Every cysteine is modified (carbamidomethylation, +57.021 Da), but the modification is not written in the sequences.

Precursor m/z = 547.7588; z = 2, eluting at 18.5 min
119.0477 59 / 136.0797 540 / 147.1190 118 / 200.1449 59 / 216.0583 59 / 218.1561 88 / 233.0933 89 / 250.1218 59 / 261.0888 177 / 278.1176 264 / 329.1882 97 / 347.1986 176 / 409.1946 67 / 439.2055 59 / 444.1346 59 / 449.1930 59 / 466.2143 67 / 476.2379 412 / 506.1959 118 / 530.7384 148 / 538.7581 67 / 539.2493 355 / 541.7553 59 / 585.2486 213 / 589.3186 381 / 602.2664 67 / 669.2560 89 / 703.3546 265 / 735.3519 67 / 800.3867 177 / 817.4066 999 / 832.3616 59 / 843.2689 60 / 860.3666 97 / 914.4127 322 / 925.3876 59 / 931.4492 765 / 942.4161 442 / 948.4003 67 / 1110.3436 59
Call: YNNNLEEAK - 99%
Error: -0.9 ppm
Intensity explained: 64%
Cleavages seen: 7 of 8
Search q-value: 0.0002
Source protein: ATP-dependent translocase ABCB1 (Abcb1a, P21447)
Species: Mus musculus
Order taken from the database: E7-A8
Peak labels: 817.4066 -> y7, 931.4492 -> y8, 476.2379 -> y4, 589.3186 -> y5, 539.2493 -> parent-NH3 2+, 914.4127 -> y8-NH3, 703.3546 -> y6, 278.1176 -> b2, 261.0888 -> b2-NH3, 800.3867 -> y7-NH3, 347.1986 -> y3, 506.1959 -> b4, 329.1882 -> y3-H2O, 538.7581 -> parent-H2O 2+, 602.2664 -> b5-NH3, 948.4003 -> b8, 250.1218 -> a2

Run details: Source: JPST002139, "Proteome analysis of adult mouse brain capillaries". Organism(s): Mus musculus. Proteins were proteolysed with trypsin. Instrument: TripleTOF 5600.